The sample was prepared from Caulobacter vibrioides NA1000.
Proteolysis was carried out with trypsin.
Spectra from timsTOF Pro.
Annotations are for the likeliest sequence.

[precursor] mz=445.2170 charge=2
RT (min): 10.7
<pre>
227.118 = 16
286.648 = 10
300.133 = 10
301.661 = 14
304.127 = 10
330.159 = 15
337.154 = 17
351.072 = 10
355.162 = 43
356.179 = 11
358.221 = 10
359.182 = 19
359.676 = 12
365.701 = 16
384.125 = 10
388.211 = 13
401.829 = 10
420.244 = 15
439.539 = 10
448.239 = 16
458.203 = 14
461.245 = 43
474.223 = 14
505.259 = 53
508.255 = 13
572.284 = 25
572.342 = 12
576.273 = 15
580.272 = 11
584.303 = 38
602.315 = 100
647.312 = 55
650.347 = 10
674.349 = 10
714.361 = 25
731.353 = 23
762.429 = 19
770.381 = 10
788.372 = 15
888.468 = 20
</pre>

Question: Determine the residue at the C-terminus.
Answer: K, that is, lysine.

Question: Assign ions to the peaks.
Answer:
- y6++, 301.66
- int EPGA, 355.16
- y4, 448.24
- y5, 505.26
- y6-H2O, 584.30
- y6, 602.32
- y7, 731.35
- y8, 788.37

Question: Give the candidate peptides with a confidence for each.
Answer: TGEPGAETK 99%

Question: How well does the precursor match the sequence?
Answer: The deviation from the calculated m/z of 445.2167 is +0.6 ppm.

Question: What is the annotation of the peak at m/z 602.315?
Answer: It is y6 at m/z 602.315: the last 6 residues (PGAETK), charge 1+.